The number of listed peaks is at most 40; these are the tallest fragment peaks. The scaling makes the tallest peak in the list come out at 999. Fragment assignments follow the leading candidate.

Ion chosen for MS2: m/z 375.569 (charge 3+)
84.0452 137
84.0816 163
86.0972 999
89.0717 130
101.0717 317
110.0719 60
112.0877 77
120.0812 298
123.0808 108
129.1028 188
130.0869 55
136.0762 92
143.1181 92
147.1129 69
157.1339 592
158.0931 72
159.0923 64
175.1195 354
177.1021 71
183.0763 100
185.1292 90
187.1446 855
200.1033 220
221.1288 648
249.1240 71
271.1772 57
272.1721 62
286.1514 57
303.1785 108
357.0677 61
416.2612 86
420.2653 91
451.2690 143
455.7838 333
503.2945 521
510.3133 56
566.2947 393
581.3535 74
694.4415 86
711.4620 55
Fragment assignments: 175.1195: y1; 272.1721: y2; 711.4620: y6; 420.2653: y7^2+; 455.7838: y8^2+; 158.0931: y1-NH3; 510.3133: y4-NH3; 581.3535: y5-NH3; 694.4415: y6-NH3; 187.1446: a2; 84.0452: immonium Q-NH3; 86.0972: immonium L/I; 101.0717: immonium Q; 112.0877: immonium R-NH3
Candidate sequences:
#1 TLAQLAVRPR: very high, 99%
Chemical formula: C49H89N17O13
Intensity explained: 44%
Bond coverage: 5 of 9
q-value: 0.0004
Species: Nitrospira moscoviensis
Neutral mass: 1123.685 Da

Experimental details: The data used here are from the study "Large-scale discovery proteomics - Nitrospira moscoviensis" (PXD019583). Biological source: Nitrospira moscoviensis. Conditions of this sample: strain: M-1; genome: NZ_CP011801.1; material: cells; medium: NOB mineral salts medium with nitrite; setting: membrane bioreactor, steady state; extract: membrane protein fraction (DDM solubilised). Digest: trypsin. MS/MS acquired on Q Exactive.